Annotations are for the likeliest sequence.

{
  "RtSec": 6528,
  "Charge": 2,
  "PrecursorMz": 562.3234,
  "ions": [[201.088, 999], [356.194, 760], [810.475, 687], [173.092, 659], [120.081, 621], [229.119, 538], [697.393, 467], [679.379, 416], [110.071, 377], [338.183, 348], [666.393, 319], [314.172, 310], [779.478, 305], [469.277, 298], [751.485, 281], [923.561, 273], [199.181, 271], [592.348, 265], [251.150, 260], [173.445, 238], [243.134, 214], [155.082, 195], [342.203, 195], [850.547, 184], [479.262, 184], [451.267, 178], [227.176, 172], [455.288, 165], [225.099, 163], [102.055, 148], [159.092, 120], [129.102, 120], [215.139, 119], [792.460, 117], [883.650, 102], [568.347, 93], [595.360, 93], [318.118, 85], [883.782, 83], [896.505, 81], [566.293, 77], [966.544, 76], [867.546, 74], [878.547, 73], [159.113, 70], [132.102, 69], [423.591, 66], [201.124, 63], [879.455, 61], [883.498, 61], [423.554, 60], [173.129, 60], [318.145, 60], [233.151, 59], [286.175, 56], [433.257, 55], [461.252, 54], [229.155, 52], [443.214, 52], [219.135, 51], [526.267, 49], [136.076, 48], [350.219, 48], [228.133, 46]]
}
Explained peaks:
  132.10 y1 +L
  219.14 y2 +S
  356.19 y3 +H
  469.28 y4 +L
  568.35 y5 +V
  697.39 y6 +E
  810.48 y7 +L
  923.56 y8 +I
  201.09 b2 +AE
  314.17 b3 +I
  201.12 y2-18
  338.18 y3-18
  451.27 y4-18
  679.38 y6-18
  792.46 y7-18
  173.09 a2
  286.18 a3
  199.18 internal-IL-28
  215.14 internal-EI-28
  225.10 internal-HS
  227.18 internal-IL
  229.12 internal-EV
  243.13 internal-EI
  251.15 internal-LH
  342.20 internal-LEV
  350.22 internal-VLH
  455.29 internal-ILEV
  479.26 internal-EVLH
  102.06 imm(E)
  110.07 imm(H)
Top candidate: AEILEVLHSL - secure
Theoretical neutral mass: 1122.6285 Da; Mass error: +3.4 ppm; Bonds covered: 8 of 9; Taxon: Homo sapiens; Stretches of unproven order: A1-E2

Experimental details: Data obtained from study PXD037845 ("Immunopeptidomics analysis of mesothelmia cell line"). Organism of origin: Homo sapiens. No protease digestion was performed before the peptides were measured. Data acquired on Orbitrap Fusion.